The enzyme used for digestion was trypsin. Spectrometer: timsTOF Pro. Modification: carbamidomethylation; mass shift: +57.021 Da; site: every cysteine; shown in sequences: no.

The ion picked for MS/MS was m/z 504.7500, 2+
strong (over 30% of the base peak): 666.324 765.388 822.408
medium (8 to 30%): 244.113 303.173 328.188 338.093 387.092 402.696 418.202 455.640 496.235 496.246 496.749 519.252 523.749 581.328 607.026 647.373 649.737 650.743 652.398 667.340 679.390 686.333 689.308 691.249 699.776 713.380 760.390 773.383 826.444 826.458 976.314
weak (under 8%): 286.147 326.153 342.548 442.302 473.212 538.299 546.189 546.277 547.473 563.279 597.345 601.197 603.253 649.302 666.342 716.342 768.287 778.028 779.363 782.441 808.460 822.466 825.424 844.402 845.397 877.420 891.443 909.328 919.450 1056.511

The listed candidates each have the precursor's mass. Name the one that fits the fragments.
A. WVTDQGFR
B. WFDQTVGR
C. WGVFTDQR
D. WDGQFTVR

WGVFTDQR, choice C.

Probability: 0.99
Fragment ions: 303.173 [y2 +QR]; 418.202 [y3 +D]; 519.252 [y4 +T]; 666.324 [y5 +F]; 765.388 [y6 +V]; 822.408 [y7 +G]; 286.147 [y2-NH3]; 649.302 [y5-NH3]; 402.696 [y7-H2O²⁺]; 496.235 [precursor-NH3²⁺]